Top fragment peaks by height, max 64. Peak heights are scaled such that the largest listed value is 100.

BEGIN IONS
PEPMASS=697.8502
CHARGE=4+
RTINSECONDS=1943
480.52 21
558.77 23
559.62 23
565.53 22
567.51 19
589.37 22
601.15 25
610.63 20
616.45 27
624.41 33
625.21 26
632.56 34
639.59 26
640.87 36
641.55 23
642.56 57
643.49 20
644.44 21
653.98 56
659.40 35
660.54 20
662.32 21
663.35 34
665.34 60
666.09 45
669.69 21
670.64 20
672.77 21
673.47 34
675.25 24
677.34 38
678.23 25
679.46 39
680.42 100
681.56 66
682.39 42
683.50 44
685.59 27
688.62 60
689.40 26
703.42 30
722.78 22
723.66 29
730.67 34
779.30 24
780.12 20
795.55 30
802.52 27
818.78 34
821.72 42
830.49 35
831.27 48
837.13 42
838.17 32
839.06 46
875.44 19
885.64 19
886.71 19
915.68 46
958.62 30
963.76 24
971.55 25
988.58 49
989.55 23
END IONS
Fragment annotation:
703.42: y6
802.52: y7
988.58: y9
672.77: y12++
830.49: y15++
915.68: y17++
480.52: b8++
565.53: b10++
665.34: b12++
722.78: b13++
779.30: b14++
837.13: b15++
601.15: b11++ or b16+++
616.45: y5 or y11++
730.67: y13++ or y20+++
989.55: y9 13C
Possible identities:
1. M[+15.9949]KARPFPDGLAEDIDKGEVSARQEL - 0.98
Mods: oxidation on M1; Formula: C119H194N34O41S; Explained intensity: 24%; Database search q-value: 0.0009; Source protein: Elongation factor 2 (EEF2, P13639); Protein positions: 604-628; Observed mass: 2787.372 Da; Stretches of unproven order: M1-D8, G9-L10, A11-E12, G17-E18, S20-L25

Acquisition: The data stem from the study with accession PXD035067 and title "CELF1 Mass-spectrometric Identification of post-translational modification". The sample derives from Homo sapiens. Recorded for this sample: strain: MCF-10A; material: cells, GFP-CELF1 immunoprecipitate gel band; genotype: overexpression of GFP-tagged wild-type CELF1; extract: chymotrypsin digest. Peptides were produced with chymotrypsin as the protease. Spectra were acquired by CID fragmentation; the instrument was Orbitrap Fusion Lumos. Low-resolution MS/MS; allow 0.5 m/z on fragment masses.